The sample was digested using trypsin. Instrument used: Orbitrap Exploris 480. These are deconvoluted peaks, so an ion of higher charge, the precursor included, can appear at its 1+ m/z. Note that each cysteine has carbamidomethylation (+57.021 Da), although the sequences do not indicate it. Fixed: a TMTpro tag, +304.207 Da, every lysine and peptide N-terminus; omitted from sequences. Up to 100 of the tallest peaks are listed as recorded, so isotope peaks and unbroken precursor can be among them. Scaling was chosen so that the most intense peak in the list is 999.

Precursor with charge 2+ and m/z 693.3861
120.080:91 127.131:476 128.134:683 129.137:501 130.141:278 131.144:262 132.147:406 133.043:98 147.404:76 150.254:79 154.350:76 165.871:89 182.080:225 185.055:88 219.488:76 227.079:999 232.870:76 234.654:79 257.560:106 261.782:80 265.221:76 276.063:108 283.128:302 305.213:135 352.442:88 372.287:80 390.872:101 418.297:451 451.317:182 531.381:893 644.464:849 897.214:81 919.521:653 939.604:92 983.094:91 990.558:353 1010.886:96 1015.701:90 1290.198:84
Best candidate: LILCDALTY
Est. probability: 99%
Chemical formula: C57[13C]7H105N11[15N]2O18S
Monoisotopic mass: 1384.7597 Da
Precursor mass error: -1.5 ppm
Explained intensity: 69%
Backbone bonds with an ion: 7 of 8
Observed mass: 1384.758 Da
Residues whose order the peaks leave open: C4-D5
Assigned peaks: 127.131 [reporter] | 128.134 [reporter] | 129.137 [reporter] | 130.141 [reporter] | 131.144 [reporter] | 132.147 [reporter] | 133.043 [C(cam) immonium] | 182.080 [y1] | 276.063 [internal-CD] | 283.128 [y2] | 305.213 [whole tag] | 418.297 [b1] | 531.381 [b2] | 644.464 [b3] | 919.521 [b5] | 990.558 [b6]